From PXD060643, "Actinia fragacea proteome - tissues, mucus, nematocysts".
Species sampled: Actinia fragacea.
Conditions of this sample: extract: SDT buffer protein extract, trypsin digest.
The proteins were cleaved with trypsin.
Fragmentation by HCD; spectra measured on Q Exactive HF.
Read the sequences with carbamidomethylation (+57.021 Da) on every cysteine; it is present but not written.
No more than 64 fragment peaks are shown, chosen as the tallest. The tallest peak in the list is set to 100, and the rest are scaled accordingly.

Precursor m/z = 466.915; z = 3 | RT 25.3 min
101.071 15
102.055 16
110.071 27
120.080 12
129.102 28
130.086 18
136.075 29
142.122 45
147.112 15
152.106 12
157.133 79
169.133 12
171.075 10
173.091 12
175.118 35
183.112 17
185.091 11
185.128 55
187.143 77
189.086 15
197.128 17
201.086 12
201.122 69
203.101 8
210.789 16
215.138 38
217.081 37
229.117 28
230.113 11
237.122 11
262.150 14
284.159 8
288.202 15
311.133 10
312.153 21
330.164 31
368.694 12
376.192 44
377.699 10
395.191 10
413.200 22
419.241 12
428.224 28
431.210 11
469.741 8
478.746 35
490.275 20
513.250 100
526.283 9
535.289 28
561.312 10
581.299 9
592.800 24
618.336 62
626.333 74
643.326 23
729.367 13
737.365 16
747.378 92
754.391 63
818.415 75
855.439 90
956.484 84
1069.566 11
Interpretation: ITDLTTQLHNSR (99%)
PTMs: none
Molecular formula: C58H99N19O21
Explained intensity: 60%
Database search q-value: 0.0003
Observed mass: 1397.723 Da
Specificity: one end was not made by the enzyme
Peak assignments: 175.12 (y1); 262.15 (y2); 376.19 (y3); 513.25 (y4); 626.33 (y5); 754.39 (y6); 377.70 (y6++); 855.44 (y7); 428.22 (y7++); 956.48 (y8); 478.75 (y8++); 1069.57 (y9); 535.29 (y9++); 592.80 (y10++); 643.33 (y11++); 215.14 (b2); 330.16 (b3); 737.37 (y6-NH3); 368.69 (y6-H2O++); 469.74 (y8-H2O++); 197.13 (b2-H2O); 312.15 (b3-H2O); 526.28 (b5-H2O); 187.14 (a2); 185.09 (internal TT-H2O); 189.09 (internal TD-CO); 201.12 (internal DL-CO); 203.10 (internal TT); 217.08 (internal TD); 229.12 (internal DL); 230.11 (internal TQ); 431.21 (internal TDLT); 101.07 (Imm-Q); 110.07 (Imm-H)